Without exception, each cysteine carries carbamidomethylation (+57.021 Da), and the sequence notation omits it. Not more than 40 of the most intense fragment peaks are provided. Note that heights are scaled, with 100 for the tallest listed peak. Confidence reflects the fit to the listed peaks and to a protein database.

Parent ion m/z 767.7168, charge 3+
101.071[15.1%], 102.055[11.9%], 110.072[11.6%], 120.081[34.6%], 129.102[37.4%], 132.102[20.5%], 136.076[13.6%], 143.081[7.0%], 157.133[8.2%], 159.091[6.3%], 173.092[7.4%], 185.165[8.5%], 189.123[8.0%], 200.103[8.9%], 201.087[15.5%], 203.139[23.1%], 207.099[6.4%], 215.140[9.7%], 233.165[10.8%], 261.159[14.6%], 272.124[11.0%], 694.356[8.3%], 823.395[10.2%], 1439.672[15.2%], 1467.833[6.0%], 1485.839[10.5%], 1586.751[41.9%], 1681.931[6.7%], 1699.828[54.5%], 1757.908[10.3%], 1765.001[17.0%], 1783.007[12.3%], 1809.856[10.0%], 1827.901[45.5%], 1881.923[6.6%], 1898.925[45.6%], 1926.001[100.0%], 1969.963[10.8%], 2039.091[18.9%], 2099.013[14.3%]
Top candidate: GFFKDVESDSAKQFLQAAEAI
Confidence: secure
Modifications: none
Elemental formula: C104H157N25O34
Explained intensity: 59%
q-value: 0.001
Residues whose order the peaks leave open: G1-V6, S8-Q13
Peak identities: 101.071 [immonium Q], 102.055 [immonium E], 120.081 [immonium F], 132.102 [y1+], 143.081 [int. AA], 173.092 [int. AE-CO], 200.103 [int. QA], 201.087 [int. AE], 203.139 [y2+], 233.165 [int. FL-CO], 261.159 [int. FL], 272.124 [int. AAE], 694.356 [b6+], 823.395 [b7+], 1439.672 [b13+], 1586.751 [b14+], 1699.828 [b15+], 1827.901 [b16+], 1881.923 [b17-NH3+], 1898.925 [b17+], 1969.963 [b18+], 2099.013 [b19+]

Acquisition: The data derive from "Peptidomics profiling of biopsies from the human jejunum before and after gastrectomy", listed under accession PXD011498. Taxon: Homo sapiens. Sample conditions: material: jejunum biopsy tissue; extract: peptides, guanidine HCl homogenate, acetonitrile precipitation, HLB solid phase extraction, reduced and alkylated. Keep in mind that nobody digested this sample with a protease before measuring it. The instrument in this experiment was Q Exactive.